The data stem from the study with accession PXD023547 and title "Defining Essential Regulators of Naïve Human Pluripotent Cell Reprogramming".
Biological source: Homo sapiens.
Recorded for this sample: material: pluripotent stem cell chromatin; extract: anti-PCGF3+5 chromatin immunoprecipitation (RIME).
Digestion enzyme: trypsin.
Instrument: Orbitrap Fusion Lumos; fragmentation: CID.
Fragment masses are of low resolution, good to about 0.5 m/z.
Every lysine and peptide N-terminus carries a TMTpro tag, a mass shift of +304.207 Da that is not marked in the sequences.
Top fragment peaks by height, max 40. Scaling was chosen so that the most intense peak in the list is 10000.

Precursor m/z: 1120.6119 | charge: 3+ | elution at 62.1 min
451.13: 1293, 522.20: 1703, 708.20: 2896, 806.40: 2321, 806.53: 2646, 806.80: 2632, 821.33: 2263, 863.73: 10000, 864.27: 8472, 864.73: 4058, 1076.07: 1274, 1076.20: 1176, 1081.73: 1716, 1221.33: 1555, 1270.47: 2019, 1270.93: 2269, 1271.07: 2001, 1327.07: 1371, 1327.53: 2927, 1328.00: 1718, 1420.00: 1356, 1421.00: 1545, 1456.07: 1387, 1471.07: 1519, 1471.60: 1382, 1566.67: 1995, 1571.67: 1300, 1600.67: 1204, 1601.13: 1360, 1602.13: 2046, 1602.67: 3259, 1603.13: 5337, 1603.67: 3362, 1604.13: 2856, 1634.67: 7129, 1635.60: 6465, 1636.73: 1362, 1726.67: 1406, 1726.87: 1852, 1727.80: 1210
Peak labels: -
Candidate: no confident match
Observed mass: 3358.814 Da